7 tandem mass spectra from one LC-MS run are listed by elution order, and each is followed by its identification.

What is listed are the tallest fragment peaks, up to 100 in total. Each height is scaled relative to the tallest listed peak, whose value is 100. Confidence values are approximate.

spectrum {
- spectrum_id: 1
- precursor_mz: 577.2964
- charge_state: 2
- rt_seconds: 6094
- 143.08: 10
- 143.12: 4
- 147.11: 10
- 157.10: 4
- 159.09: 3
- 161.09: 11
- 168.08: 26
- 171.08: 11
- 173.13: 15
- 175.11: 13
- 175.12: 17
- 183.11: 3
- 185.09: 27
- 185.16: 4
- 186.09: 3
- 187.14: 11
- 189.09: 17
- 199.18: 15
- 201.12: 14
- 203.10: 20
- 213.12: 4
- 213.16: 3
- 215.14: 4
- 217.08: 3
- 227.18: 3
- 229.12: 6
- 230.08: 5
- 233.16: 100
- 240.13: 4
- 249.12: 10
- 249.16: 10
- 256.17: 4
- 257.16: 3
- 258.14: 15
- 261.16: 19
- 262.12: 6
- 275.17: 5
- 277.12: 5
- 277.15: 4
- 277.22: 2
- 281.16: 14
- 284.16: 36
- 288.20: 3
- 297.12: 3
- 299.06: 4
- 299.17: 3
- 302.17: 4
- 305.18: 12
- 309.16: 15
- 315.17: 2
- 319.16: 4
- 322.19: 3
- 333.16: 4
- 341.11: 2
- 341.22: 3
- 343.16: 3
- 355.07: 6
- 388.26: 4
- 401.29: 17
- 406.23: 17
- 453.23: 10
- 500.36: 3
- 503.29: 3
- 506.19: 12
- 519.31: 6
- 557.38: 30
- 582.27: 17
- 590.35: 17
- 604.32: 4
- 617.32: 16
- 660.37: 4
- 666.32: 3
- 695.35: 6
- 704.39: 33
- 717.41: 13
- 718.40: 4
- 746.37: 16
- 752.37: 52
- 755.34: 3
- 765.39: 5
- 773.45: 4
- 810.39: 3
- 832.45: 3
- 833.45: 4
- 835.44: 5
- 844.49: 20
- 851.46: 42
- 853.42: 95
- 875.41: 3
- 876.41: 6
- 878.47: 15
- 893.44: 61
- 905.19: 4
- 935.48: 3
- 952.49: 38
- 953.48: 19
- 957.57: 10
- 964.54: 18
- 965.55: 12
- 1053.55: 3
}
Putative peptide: FIFENDLQK (confidence 0.99)
Precursor mass error: -2.8 ppm | Precursor neutral mass: 1152.578 Da
Marked peaks: a_2 (233.16); y_7 (893.44); b_2 (261.16); y_6 (746.37); y_5 (617.32); y_2-NH3 (258.14); FEND internal (506.19); y_1 (147.11); y_7-NH3 (876.41); y_2 (275.17); y_3 (388.26); NDL internal (343.16); y_4 (503.29); y_7-H2O (875.41); y_2-H2O (257.16)
Likely co-fragmented peptide: STLFNALTSAK (2+), giving b_2 (189.09); b_3 (302.17); y_3 (305.18); y_4 (406.23); y_5 (519.31); y_6 (590.35); y_7 (704.39); y_8 (851.46); b_9 (935.48)

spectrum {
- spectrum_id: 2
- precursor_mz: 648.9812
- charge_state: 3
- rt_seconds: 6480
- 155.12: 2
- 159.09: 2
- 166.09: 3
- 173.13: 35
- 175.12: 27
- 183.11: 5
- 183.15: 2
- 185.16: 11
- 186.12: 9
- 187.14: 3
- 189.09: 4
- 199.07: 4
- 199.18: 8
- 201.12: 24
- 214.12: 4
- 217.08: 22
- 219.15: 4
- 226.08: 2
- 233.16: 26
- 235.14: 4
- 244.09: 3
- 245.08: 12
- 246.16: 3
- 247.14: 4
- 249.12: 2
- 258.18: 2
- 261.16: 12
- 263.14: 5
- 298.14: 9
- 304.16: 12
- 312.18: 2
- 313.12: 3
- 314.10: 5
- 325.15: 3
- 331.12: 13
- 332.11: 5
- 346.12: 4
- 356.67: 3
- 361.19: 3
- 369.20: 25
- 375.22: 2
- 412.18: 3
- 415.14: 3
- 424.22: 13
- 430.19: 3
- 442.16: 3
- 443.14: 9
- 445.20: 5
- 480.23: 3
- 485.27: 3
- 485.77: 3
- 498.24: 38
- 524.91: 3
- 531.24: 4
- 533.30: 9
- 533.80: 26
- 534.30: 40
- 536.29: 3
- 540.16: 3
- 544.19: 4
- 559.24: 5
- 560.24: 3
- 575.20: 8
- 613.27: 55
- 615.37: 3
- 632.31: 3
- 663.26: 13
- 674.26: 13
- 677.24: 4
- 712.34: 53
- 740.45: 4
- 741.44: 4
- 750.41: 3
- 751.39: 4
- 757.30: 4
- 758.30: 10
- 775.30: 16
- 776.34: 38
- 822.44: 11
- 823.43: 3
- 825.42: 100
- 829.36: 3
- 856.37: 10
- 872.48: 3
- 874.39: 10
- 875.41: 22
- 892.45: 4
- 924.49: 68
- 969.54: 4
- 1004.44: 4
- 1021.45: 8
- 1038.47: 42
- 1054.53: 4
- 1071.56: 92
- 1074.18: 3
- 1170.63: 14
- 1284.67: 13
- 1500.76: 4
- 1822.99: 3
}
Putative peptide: VTDESENVFVLVDEGHR (confidence 0.99)
Precursor mass error: -0.4 ppm | Species: Bdellovibrio bacteriovorus | Precursor neutral mass: 1943.922 Da
Marked peaks: y_7 (825.42); y_9 (1071.56); y_8 (924.49); y_5 (613.27); y_6 (712.34); y_4 (498.24); a_2 (173.13); y_1 (175.12); y_3 (369.20); b_2 (201.12); TD internal (217.08); b_7 (775.30); y_10 (1170.63); y_11 (1284.67); SEN internal (331.12); DE internal (245.08); b_8-H2O (856.37); b_8 (874.39); NV-CO internal (186.12); b_3-H2O (298.14); b_9 (1021.45); DES-H2O internal (314.10); DES internal (332.11); b_2-H2O (183.11); TDE internal (346.12); b_7-H2O (757.30); VF internal (247.14); TD-H2O internal (199.07); TD-CO internal (189.09); y_9-NH3 (1054.53); NV internal (214.12); y_13 (1500.76); VF-CO internal (219.15); EN internal (244.09); y_4-H2O (480.23); y_9^2+ (536.29); NVF internal (361.19); y_6^2+ (356.67); SENV internal (430.19); y_2 (312.18); EN-H2O internal (226.08)
Likely co-fragmented peptide: FIYVLEDDER (2+), giving b_2 (261.16); y_2 (304.16); b_3 (424.22); y_5 (663.26); y_6 (776.34); y_7 (875.41); y_8 (1038.47)

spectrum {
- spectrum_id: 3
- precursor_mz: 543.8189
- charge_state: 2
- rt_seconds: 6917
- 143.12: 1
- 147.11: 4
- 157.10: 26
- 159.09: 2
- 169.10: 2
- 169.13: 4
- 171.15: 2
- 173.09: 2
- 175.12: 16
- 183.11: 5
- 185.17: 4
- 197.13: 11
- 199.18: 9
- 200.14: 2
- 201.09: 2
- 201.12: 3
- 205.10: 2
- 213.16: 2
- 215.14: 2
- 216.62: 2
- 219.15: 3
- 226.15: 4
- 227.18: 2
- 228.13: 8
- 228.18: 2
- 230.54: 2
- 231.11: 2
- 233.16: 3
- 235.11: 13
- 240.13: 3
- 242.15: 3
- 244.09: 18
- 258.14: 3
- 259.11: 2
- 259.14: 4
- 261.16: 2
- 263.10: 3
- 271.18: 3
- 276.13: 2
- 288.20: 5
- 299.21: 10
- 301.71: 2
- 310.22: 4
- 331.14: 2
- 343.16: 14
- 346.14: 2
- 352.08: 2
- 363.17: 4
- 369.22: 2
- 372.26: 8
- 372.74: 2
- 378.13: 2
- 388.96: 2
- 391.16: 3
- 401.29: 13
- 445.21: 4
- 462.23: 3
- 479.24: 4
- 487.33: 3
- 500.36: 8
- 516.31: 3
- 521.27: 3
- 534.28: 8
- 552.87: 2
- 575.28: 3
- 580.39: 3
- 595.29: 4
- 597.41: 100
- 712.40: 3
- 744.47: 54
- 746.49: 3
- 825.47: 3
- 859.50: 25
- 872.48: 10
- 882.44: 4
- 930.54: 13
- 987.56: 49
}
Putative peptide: VGADFPVILR (confidence 0.99)
Precursor mass error: -0.1 ppm | Species: Bdellovibrio bacteriovorus | Precursor neutral mass: 1085.623 Da
Marked peaks: y_5 (597.41); y_6 (744.47); y_9 (987.56); b_2 (157.10); y_7 (859.50); GAD internal (244.09); y_1 (175.12); b_4 (343.16); DF-CO internal (235.11); y_8 (930.54); y_3 (401.29); PV internal (197.13); y_5^2+ (299.21); IL-CO internal (199.18); b_3 (228.13); y_4 (500.36); y_2 (288.20); PV-CO internal (169.13); VI-CO internal (185.17); PVI internal (310.22); GADF internal (391.16); DF internal (263.10); y_2-NH3 (271.18); y_6^2+ (372.74); VI internal (213.16); a_3 (200.14); IL internal (227.18)

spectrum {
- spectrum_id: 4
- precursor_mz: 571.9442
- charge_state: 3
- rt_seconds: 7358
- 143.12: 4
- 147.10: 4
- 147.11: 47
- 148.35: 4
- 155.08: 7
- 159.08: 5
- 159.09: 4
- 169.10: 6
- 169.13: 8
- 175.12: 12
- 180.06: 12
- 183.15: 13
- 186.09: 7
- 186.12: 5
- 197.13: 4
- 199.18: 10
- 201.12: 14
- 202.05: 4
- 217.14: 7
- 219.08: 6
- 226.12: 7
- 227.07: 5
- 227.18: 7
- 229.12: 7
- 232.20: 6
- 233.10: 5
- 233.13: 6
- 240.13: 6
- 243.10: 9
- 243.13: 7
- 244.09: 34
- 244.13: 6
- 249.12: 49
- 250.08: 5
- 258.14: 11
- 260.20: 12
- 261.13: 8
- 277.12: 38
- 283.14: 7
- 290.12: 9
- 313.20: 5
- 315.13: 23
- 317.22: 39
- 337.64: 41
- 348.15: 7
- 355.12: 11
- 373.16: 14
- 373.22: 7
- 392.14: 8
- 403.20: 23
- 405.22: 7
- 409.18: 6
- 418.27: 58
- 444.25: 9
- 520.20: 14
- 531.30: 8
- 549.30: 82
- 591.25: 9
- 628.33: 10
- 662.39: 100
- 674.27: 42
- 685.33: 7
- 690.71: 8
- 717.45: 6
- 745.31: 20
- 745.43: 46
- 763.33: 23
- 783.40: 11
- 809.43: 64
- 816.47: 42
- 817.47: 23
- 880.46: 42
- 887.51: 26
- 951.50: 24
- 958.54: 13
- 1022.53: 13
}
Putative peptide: FEDQATAAAM[+15.9949]LMTGIK (confidence 0.99)
Precursor mass error: -0.3 ppm | Species: Bdellovibrio bacteriovorus | Precursor neutral mass: 1712.811 Da
Marked peaks: y_6 (662.39); y_5 (549.30); y_7 (809.43); y_4 (418.27); a_2 (249.12); y_1 (147.11); y_7-CH4SO (745.43); y_8 (880.46); b_6-H2O (674.27); y_3 (317.22); b_2 (277.12); DQ internal (244.09); y_9 (951.50); b_7 (763.33); DQA internal (315.13); AAM[+15.9949]L internal (403.20); b_7-H2O (745.31); y_4-NH3^2+ (201.12); b_4 (520.20); y_10-CH4SO (958.54); y_10 (1022.53); y_2 (260.20); b_5 (591.25); AAM[+15.9949] internal (290.12); M[+15.9949]L internal (261.13); y_5-H2O (531.30); b_3 (392.14); y_7-CH4SO^2+ (373.22); ATA-H2O internal (226.12); y_7^2+ (405.22); AM[+15.9949] internal (219.08); ATA internal (244.13); M[+15.9949]L-CO internal (233.13); TG internal (159.08); MT internal (233.10)

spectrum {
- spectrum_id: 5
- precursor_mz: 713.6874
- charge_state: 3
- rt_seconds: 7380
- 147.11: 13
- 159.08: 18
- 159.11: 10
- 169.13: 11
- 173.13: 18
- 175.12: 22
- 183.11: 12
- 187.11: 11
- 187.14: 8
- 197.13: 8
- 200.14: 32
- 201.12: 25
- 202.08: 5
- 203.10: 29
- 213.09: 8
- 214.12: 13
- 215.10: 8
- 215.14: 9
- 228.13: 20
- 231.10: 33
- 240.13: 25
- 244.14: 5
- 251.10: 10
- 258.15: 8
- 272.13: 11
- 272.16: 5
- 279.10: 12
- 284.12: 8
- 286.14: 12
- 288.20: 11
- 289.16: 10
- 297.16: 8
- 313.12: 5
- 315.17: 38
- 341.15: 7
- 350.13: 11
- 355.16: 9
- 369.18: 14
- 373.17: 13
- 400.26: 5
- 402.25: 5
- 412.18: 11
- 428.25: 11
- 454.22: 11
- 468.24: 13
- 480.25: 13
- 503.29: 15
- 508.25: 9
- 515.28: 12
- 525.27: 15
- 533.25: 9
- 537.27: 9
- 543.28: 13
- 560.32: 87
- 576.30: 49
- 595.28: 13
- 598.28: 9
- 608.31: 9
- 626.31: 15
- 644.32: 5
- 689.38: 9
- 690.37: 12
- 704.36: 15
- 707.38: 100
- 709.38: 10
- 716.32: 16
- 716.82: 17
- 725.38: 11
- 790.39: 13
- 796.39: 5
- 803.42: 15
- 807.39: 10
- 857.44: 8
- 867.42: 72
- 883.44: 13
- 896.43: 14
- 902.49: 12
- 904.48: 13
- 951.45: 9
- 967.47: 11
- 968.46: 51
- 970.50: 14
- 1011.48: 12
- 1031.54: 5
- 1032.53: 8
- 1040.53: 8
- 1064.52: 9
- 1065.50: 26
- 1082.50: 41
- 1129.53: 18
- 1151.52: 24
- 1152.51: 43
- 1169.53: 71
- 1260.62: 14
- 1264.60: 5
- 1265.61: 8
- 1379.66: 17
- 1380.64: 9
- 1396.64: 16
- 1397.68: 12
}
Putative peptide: ASVDGITVNISNTC[+57.0215]FGTNLR (confidence 0.99)
Precursor mass error: -1.0 ppm | Species: Bdellovibrio bacteriovorus | Precursor neutral mass: 2138.040 Da
Marked peaks: y_6 (707.38); y_5 (560.32); y_7 (867.42); y_10 (1169.53); y_8 (968.46); y_10-NH3 (1152.51); y_9 (1082.50); TVN internal (315.17); NI-CO internal (200.14); b_3-H2O (240.13); TV internal (201.12); y_10-H2O (1151.52); y_1 (175.12); NI internal (228.13); TV-CO internal (173.13); b_2 (159.08); b_6-H2O (525.27); y_4 (503.29); b_7-H2O (626.31); VN internal (214.12); b_4 (373.17); b_6 (543.28); y_14-NH3^2+ (790.39); DGI internal (286.14); a_6 (515.28); TV-H2O internal (183.11); y_2 (288.20); ITVN internal (428.25); b_8-H2O (725.38); SV internal (187.11); b_5-H2O (412.18); VDG internal (272.13); SV-CO internal (159.11); b_4-H2O (355.16); IT internal (215.14); VD internal (215.10); TVN-H2O internal (297.16); b_3 (258.15); IT-CO internal (187.14); IT-H2O internal (197.13); b_9 (857.44); b_11-NH3 (1040.53); y_3 (402.25); SN internal (202.08); y_11-H2O (1264.60); GIT internal (272.16); b_7 (644.32)

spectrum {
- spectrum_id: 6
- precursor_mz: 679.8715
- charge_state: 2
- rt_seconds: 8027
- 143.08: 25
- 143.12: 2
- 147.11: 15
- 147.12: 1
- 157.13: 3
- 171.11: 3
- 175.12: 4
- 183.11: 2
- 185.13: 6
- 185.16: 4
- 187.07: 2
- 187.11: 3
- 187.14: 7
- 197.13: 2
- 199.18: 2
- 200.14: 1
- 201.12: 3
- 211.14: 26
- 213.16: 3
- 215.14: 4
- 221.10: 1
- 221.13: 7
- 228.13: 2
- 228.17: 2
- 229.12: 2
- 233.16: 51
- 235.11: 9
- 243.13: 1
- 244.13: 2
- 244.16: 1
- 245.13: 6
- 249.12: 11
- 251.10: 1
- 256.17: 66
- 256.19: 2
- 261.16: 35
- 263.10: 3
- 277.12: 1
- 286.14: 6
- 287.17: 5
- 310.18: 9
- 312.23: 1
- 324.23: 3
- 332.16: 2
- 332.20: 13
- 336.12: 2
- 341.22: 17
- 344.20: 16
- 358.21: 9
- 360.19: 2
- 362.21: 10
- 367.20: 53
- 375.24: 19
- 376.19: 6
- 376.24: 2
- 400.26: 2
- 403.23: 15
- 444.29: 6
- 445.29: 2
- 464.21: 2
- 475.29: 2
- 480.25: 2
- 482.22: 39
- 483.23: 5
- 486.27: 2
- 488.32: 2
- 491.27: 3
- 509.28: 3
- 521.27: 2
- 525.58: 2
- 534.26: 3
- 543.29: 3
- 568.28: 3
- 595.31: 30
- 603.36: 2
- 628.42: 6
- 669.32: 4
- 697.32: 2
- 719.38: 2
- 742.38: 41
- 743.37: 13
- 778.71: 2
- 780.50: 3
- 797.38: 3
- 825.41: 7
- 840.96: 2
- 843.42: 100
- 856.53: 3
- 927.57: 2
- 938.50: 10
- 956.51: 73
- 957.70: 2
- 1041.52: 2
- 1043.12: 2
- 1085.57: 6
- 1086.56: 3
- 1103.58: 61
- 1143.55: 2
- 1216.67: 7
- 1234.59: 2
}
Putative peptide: AALFLTFIDGYK (confidence 0.99)
Precursor mass error: +0.2 ppm | Species: Bdellovibrio bacteriovorus | Precursor neutral mass: 1357.728 Da
Marked peaks: y_7 (843.42); y_8 (956.51); b_3 (256.17); y_9 (1103.58); y_3 (367.20); LF-CO internal (233.16); y_6 (742.38); y_4 (482.22); LF internal (261.16); y_5 (595.31); b_2 (143.08); a_4 (375.24); FLT-H2O internal (344.20); y_1 (147.11); b_4 (403.23); ALF internal (332.20); TF internal (249.12); y_8-H2O (938.50); FLT internal (362.21); y_2 (310.18); TF-CO internal (221.13); y_10 (1216.67); y_7-H2O (825.41); LT-CO internal (187.14); AL internal (185.13); FID internal (376.19); y_9-H2O (1085.57); IDG internal (286.14); LT internal (215.14); AL-CO internal (157.13); y_9-NH3 (1086.56); ID-CO internal (201.12); y_9-H2O^2+ (543.29); y_4-H2O (464.21); LFLT internal (475.29); ID internal (229.12); DGY internal (336.12); LT-H2O internal (197.13); a_3 (228.17)

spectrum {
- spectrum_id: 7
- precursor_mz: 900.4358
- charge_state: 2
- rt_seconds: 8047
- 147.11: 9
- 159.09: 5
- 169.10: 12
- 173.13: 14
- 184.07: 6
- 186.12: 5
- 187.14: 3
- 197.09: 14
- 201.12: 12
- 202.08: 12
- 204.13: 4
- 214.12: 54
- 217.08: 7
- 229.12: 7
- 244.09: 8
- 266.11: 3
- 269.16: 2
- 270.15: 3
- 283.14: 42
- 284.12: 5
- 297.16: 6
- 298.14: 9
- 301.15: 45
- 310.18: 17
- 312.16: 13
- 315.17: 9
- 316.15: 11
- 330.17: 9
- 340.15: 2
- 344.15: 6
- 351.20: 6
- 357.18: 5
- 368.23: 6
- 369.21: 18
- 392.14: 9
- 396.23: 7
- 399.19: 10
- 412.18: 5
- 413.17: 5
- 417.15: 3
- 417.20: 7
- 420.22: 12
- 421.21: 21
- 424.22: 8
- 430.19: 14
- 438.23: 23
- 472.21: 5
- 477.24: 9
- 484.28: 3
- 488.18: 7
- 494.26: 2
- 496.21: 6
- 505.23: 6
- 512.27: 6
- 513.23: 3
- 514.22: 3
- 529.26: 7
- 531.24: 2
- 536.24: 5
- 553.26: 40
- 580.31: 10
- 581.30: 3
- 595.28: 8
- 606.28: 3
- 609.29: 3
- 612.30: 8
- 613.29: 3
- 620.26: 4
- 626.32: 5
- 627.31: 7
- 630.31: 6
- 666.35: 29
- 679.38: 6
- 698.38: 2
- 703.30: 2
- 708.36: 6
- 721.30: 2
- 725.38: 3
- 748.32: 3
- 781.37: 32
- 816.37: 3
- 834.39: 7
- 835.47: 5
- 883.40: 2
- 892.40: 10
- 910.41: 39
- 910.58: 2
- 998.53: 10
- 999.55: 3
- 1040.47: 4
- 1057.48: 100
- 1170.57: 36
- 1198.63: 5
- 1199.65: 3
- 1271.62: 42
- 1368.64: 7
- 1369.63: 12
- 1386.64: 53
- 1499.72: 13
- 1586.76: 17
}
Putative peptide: VNSLDTLFEDIDQYK (confidence 0.99)
Precursor mass error: -3.0 ppm | Species: Bdellovibrio bacteriovorus | Precursor neutral mass: 1798.857 Da
Marked peaks: y_8 (1057.48); b_2 (214.12); y_11 (1386.64); b_3 (301.15); b_3-H2O (283.14); y_10 (1271.62); y_4 (553.26); y_7 (910.41); y_9 (1170.57); y_6 (781.37); y_5 (666.35); y_3 (438.23); y_3-NH3 (421.21); y_2 (310.18); y_13 (1586.76); SL-CO internal (173.13); b_2-NH3 (197.09); NSLD internal (430.19); y_12 (1499.72); LDT-H2O internal (312.16); NS internal (202.08); y_3-H2O (420.22); SL internal (201.12); SLD internal (316.15); y_7-H2O (892.40); SLD-H2O internal (298.14); NSL internal (315.17); FED internal (392.14); y_1 (147.11); LDT internal (330.17); DTLF internal (477.24); DQ internal (244.09); b_6-H2O (612.30); b_4-H2O (396.23); b_5 (529.26); y_11-H2O (1368.64); DT internal (217.08); y_10-H2O^2+ (627.31); LD internal (229.12); SLDT internal (417.20); LFED internal (505.23); DID internal (344.15); NSL-H2O internal (297.16); NS-H2O internal (184.07); b_6 (630.31); a_2 (186.12); y_4-NH3 (536.24); IDQ internal (357.18); b_3-NH3 (284.12); b_7-H2O (725.38)

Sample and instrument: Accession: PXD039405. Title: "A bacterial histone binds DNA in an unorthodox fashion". Conditions of this sample: organism: Bdellovibrio bacteriovorus; material: cells; extract: whole cell extract; method: Q Exactive, HCD, 120 min gradient. Digest: trypsin. Fragmentation was carried out by HCD.